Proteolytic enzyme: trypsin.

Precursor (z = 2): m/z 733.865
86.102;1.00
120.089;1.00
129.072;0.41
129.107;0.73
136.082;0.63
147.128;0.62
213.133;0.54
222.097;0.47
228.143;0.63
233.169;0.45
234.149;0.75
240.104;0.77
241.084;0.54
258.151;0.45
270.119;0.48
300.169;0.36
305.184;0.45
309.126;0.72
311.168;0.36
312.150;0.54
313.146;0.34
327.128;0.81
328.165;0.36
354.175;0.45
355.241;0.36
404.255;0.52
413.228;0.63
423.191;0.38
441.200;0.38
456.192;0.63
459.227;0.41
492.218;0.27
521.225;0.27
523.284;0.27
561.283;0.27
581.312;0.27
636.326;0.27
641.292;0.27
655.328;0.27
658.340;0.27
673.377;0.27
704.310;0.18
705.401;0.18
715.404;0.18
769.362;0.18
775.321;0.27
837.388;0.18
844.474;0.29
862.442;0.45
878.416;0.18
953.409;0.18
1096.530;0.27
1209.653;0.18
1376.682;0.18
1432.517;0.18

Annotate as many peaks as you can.
y1-18 at 129.107; y2 at 234.149; b2-18 at 240.104; b2-17 at 241.084; internal SVA at 258.151; y3 at 305.184; b3-18 at 327.128; y4 at 404.255; b4 at 492.218; y7-18 at 715.404; y8-18 at 844.474; y8 at 862.442; y11 at 1209.653

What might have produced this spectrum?
1. EQSFIEEISVASK (prob. 0.99)

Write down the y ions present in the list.
y2, y3, y4, y8 and y11.